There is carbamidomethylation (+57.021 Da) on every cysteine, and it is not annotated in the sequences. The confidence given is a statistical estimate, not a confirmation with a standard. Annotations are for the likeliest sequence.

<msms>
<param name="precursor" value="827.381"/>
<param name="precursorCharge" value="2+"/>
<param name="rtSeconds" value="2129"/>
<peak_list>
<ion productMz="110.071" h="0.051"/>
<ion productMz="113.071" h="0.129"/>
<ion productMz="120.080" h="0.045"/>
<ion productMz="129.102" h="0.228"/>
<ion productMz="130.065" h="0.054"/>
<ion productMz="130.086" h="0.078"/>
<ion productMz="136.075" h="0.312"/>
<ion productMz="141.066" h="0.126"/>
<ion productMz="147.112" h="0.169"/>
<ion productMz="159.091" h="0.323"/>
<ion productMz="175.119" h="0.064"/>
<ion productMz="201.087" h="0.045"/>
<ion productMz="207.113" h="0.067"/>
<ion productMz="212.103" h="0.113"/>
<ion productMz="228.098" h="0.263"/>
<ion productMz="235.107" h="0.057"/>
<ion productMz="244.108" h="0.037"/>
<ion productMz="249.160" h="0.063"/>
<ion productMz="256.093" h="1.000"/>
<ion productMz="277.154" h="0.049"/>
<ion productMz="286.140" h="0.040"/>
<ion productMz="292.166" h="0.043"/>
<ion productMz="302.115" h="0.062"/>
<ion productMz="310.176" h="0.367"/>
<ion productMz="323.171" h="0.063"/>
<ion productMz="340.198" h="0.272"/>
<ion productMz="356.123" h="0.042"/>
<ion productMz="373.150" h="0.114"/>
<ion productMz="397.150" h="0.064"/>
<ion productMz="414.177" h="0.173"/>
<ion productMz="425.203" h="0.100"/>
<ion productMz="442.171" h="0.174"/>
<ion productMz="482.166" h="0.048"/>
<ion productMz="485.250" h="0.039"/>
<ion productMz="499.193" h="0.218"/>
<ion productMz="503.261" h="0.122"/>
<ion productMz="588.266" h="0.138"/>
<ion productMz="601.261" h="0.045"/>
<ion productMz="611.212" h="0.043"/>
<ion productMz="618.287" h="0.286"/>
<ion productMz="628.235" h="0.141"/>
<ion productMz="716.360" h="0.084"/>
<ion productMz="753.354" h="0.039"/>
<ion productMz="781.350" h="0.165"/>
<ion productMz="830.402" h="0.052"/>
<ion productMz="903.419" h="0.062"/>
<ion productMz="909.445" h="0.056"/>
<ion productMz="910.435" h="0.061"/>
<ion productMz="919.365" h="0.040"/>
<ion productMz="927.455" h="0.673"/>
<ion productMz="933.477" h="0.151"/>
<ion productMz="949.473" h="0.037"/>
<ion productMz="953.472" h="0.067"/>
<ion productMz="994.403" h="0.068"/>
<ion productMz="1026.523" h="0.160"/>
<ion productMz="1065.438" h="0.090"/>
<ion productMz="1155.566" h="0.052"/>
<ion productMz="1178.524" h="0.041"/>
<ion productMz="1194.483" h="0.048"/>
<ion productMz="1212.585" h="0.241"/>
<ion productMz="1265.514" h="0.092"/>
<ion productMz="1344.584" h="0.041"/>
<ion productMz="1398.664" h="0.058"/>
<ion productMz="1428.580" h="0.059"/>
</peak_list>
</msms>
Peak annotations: y1 (147.112) | y2 (310.176) | y3 (425.203) | y4 (588.266) | y5 (716.360) | y6 (830.402) | y7 (927.455) | y8 (1026.523) | y9 (1155.566) | y10 (1212.585) | y11 (1398.664) | b1 (141.066) | b2 (256.093) | b3 (442.171) | b4 (499.193) | b5 (628.235) | b11 (1344.584) | y1-H2O (129.102) | y1-NH3 (130.086) | y2-H2O (292.166) | y7-H2O (909.445) | y7-NH3 (910.435) | b4-NH3 (482.166) | b5-NH3 (611.212) | a1 (113.071) | a2 (228.098) | a3 (414.177) | int PN (212.103) | int WG (244.108) | int GEV (286.140) | int DW (302.115) | int PNK (340.198) | int WGE (373.150) | int PNKY (503.261) | int PNKYD (618.287) | int PNKYDY (781.350) | Y immonium (136.075) | W immonium (159.091)
Suggested sequence: [Delta:H(2)C(2)]-NDWGEVPNKYDYK (probable)
PTMs: an acetaldehyde adduct on the N-terminus
Theoretical neutral mass: 1652.7471 Da
Intensity explained: 81%
Precursor neutral mass: 1652.747 Da
Residues whose order the peaks leave open: none

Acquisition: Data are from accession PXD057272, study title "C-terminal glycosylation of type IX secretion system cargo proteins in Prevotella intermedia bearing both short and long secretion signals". Sample origin: Prevotella intermedia ATCC 25611 = DSM 20706. Sample conditions: strain: ATCC 25611; medium: brain-heart infusion and tryptic soy broth with hemin, vitamin K and cysteine; time: 24 h growth. The protein sample was treated with trypsin for digestion. The mass spectrometer was Orbitrap Fusion Lumos.